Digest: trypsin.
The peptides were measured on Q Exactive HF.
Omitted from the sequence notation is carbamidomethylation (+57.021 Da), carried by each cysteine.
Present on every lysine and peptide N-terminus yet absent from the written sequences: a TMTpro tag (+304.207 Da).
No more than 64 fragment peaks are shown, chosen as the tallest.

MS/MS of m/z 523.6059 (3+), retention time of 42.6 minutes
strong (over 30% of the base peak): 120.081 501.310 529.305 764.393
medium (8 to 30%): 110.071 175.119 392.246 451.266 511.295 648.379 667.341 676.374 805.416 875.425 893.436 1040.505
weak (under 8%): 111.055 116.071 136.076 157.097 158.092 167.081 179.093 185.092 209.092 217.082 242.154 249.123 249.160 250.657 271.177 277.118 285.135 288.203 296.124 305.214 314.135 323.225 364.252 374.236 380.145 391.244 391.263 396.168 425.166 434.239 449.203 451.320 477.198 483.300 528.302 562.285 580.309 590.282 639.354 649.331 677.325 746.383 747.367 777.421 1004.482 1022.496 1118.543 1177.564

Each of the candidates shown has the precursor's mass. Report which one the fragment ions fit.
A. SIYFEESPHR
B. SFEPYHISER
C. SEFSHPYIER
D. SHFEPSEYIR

It's D: SHFEPSEYIR.

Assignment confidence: 0.99
Ions assigned:
| m/z | ion |
|---|---|
| 764.393 | y6 |
| 529.305 | b2 |
| 120.081 | immonium F |
| 501.310 | a2 |
| 110.071 | immonium H |
| 392.246 | b1 |
| 667.341 | y5 |
| 893.436 | y7 |
| 805.416 | b4 |
| 175.119 | y1 |
| 676.374 | b3 |
| 511.295 | b2-H2O |
| 1040.505 | y8 |
| 648.379 | a3 |
| 451.266 | y3 |
| 875.425 | y7-H2O |
| 477.198 | int. PSEY |
| 580.309 | y4 |
| 777.421 | a4 |
| 747.367 | y6-NH3 |
| 314.135 | int. EPS |
| 136.076 | immonium Y |
| 746.383 | y6-H2O |
| 296.124 | int. EPS-H2O |
| 249.123 | int. FE-CO |
| 305.214 | tag ion |
| 271.177 | y2-NH3 |
| 185.092 | int. PS |
| 434.239 | y3-NH3 |
| 364.252 | a1 |
| 1177.564 | y9 |
| 277.118 | int. FE |
| 380.145 | int. SEY |
| 217.082 | int. SE |
| 288.203 | y2 |
| 158.092 | y1-NH3 |
| 157.097 | int. PS-CO |
| 285.135 | int. HF |
| 1022.496 | y8-H2O |
| 1118.543 | b7 |
| 590.282 | int. PSEYI |
| 649.331 | y5-H2O |
| 167.081 | int. PS-H2O |